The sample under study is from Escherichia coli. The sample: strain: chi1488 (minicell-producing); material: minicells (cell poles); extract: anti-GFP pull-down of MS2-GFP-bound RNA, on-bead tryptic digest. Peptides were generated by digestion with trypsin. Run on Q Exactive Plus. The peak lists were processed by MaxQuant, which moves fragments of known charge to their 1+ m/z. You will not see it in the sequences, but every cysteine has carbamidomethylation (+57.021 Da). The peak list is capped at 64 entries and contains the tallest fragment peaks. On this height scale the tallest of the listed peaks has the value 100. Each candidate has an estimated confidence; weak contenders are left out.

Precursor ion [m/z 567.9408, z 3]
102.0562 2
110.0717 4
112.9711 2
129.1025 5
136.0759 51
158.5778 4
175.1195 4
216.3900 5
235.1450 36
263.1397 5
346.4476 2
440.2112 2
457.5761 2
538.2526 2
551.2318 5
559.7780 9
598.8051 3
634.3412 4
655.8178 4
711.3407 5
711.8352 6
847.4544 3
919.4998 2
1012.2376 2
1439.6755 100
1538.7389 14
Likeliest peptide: YVEDNYATKEDAKR
P(correct): 0.90
Not ruled out: none
Modified residues: none | Monoisotopic mass: 1700.8006 Da | Cleavages seen: 5 of 13 | Residues the ladder does not order: D4-A7, T8-K13
Ion assignments: {"y12": 1439.6755, "imm(Y)": 136.0759, "a2": 235.1450, "y13": 1538.7389, "y12-NH3²⁺": 711.8352, "b2": 263.1397, "y12-H2O²⁺": 711.3407, "y1": 175.1195, "y11²⁺": 655.8178, "y7": 847.4544, "imm(E)": 102.0562}